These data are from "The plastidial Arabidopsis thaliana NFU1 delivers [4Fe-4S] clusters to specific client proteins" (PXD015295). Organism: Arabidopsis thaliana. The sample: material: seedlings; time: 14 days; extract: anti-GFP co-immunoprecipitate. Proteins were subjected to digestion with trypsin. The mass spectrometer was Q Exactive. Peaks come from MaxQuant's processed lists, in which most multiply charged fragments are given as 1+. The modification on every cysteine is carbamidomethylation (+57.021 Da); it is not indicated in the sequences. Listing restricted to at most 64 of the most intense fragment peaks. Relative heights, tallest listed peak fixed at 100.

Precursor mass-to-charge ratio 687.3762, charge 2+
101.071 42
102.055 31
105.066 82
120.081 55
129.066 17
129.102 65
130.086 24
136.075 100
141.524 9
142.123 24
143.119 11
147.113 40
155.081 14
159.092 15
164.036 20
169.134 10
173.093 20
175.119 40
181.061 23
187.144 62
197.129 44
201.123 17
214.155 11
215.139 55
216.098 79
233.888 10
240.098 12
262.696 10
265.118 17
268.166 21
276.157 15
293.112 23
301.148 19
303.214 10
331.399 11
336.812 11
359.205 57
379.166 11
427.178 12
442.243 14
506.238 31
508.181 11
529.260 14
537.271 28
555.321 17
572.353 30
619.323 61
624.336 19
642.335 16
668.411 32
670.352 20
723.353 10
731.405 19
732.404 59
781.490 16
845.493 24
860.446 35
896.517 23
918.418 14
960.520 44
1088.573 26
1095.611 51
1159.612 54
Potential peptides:
1. ITAGADILLM[Oxidation]PSR (0.99)
PTMs: oxidation on M10
Chemical formula: C59H104N16O19S
Bonds covered: 9 of 12
Observed mass: 1372.738 Da
Order not shown by the fragments: I1-T2, G4-A5, P11-S12
Matched peaks:
175.119  y1+
359.205  y3+
506.238  y4+
619.323  y5+
732.404  y6+
845.493  y7+
960.520  y8+
1088.573  y10+
1159.612  y11+
215.139  b2+
529.260  b6+
642.335  b7+
442.243  y4-CH4SO+
555.321  y5-CH4SO+
668.411  y6-CH4SO+
781.490  y7-CH4SO+
896.517  y8-CH4SO+
1095.611  y11-CH4SO+
197.129  b2-H2O+
268.166  b3-H2O+
624.336  b7-H2O+
187.144  a2+
301.148  internal TAGA